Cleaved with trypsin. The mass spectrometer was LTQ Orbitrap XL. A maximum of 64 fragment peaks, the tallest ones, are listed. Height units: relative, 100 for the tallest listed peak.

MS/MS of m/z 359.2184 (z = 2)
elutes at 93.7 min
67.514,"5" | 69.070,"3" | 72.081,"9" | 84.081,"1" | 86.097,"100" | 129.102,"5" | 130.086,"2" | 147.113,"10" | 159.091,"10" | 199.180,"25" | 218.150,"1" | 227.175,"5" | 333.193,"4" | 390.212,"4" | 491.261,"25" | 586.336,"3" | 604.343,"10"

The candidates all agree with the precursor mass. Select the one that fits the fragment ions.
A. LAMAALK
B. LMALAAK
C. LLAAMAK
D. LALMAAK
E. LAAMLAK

Answer: C
The b and y ion matches total 2 for A, 3 for B, 5 for C, 3 for D and 3 for E.

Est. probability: 95%
Assigned peaks:
84.081,immonium K-NH3
86.097,immonium L/I
129.102,y_1-H2O
130.086,y_1-NH3
147.113,y_1
199.180,a_2
218.150,y_2
227.175,b_2
491.261,y_5
604.343,y_6